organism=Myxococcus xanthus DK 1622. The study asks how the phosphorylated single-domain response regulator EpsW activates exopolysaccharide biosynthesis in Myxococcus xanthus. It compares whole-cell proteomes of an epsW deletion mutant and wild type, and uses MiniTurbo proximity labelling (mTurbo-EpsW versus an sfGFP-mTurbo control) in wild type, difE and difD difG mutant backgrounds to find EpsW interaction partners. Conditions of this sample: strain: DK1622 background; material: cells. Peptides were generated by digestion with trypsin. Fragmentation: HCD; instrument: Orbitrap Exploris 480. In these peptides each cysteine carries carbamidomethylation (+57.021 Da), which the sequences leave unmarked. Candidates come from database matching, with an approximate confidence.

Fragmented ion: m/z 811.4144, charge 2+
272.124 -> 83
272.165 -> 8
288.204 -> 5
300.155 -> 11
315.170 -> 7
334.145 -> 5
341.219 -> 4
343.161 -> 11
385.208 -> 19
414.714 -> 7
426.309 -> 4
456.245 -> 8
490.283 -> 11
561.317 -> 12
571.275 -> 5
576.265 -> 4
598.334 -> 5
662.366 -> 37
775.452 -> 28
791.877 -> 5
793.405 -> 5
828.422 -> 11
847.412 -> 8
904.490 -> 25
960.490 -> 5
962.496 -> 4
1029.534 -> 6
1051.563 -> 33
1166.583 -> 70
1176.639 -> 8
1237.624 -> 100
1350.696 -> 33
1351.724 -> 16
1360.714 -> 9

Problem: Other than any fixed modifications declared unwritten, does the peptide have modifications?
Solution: No modifications to list.

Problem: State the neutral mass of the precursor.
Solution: 1620.814 Da, from (m/z − 1.00728) × 2.

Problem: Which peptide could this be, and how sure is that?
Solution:
1. DGVIADFEITAAMLR: confident

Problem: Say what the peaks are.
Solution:
288.204  y(2)
490.283  y(4)
561.317  y(5)
662.366  y(6)
775.452  y(7)
904.490  y(8)
1051.563  y(9)
1166.583  y(10)
1237.624  y(11)
1350.696  y(12)
272.124  b(3)
385.208  b(4)
456.245  b(5)
571.275  b(6)
300.155  IAD internal
341.219  GVIA internal

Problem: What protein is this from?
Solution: Cell shape-determining protein MreB (mreB, A0A7Y4M679), residues 77 to 91.

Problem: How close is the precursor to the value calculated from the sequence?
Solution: The computed m/z is 811.4163; the error is therefore -2.4 ppm.

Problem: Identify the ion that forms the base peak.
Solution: The ion y(11) accounts for m/z 1237.624: the last 11 residues (ADFEITAAMLR), charge 1+.